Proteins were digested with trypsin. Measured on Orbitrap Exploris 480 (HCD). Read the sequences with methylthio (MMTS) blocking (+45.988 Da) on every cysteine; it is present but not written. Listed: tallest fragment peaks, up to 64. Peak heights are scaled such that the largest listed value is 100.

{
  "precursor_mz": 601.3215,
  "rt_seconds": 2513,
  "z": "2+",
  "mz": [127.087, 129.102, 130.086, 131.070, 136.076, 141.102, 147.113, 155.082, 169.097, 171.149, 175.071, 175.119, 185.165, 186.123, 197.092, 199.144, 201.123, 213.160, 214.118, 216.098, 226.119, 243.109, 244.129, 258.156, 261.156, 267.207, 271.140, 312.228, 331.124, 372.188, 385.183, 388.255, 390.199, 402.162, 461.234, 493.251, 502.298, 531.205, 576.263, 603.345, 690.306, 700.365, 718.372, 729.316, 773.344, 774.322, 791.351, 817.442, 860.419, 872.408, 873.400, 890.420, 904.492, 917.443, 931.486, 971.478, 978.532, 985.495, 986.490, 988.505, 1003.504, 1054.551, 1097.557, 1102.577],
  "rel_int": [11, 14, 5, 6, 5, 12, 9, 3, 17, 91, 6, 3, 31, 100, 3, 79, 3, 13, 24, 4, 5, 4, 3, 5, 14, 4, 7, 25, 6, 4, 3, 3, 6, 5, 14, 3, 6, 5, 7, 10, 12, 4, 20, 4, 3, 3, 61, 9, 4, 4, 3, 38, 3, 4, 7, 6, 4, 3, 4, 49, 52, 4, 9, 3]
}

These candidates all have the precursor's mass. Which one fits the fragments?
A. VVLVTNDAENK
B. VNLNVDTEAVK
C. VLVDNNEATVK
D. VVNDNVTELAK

VVLVTNDAENK, listed as A. Matched fragment ions of the b and y series: 12 for A, 3 for B, 5 for C and 4 for D.

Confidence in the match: near certain
Identified fragments: y1+ = 147.113, y2+ = 261.156, y3+ = 390.199, y4+ = 461.234, y5+ = 576.263, y6+ = 690.306, y7+ = 791.351, y8+ = 890.420, y9+ = 1003.504, y10+ = 1102.577, b2+ = 199.144, b3+ = 312.228, y1-H2O+ = 129.102, y1-NH3+ = 130.086, y2-NH3+ = 244.129, y3-H2O+ = 372.188, y7-H2O+ = 773.344, y7-NH3+ = 774.322, y8-H2O+ = 872.408, y8-NH3+ = 873.400, y9-H2O+ = 985.495, y9-H2O++ = 493.251, a2+ = 171.149, int. VL-CO = 185.165, int. VT = 201.123, int. VL = 213.160, int. TN = 216.098, int. TND = 331.124, int. TNDA = 402.162